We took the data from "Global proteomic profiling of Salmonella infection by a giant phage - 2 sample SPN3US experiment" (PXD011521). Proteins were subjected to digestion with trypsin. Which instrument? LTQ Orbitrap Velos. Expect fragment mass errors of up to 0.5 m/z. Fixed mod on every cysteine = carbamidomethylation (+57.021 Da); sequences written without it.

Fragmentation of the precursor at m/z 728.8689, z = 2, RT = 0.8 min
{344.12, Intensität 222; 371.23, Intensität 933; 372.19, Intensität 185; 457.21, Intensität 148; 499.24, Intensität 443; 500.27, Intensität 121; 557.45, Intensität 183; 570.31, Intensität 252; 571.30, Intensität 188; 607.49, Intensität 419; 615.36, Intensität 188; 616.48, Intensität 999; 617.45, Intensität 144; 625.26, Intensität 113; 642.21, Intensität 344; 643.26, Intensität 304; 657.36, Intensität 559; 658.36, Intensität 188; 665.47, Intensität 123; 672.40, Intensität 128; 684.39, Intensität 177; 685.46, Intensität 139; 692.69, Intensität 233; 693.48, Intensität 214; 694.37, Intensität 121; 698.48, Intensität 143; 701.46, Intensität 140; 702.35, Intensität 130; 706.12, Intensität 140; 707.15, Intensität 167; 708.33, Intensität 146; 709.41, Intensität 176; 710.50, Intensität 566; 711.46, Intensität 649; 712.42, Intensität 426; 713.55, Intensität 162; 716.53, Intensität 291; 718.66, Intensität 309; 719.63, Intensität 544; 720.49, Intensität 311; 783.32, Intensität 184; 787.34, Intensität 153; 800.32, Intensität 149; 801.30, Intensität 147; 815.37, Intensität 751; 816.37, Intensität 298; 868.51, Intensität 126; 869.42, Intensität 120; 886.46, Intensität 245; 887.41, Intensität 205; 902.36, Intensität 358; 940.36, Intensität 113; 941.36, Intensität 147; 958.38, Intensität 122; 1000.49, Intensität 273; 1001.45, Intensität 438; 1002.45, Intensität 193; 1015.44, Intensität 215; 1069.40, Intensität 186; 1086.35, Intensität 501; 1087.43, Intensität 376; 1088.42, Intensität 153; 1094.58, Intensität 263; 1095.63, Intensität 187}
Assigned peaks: 371.23 y3, 499.24 y4, 570.31 y5, 657.36 y6, 815.37 y8, 886.46 y9, 1000.49 y10, 557.45 y11²⁺, 344.12 b3, 457.21 b4, 642.21 b6, 800.32 b8, 958.38 b10, 1086.35 b11, 625.26 b6-NH3, 783.32 b8-NH3, 940.36 b10-H2O, 941.36 b10-NH3, 719.63 p-H2O²⁺, 372.19 y3 iso1, 500.27 y4 iso1, 658.36 y6 iso1, 816.37 y8 iso1, 1087.43 b11 iso1
Rank 1: DLDLNASASAQPVR - 99%
Elemental formula: C60H101N19O23; Theoretical neutral mass: 1455.7318 Da; Precursor mass error: -5.8 ppm; Matched intensity: 43%; Backbone bonds with an ion: 8 of 13; Precursor neutral mass: 1455.723 Da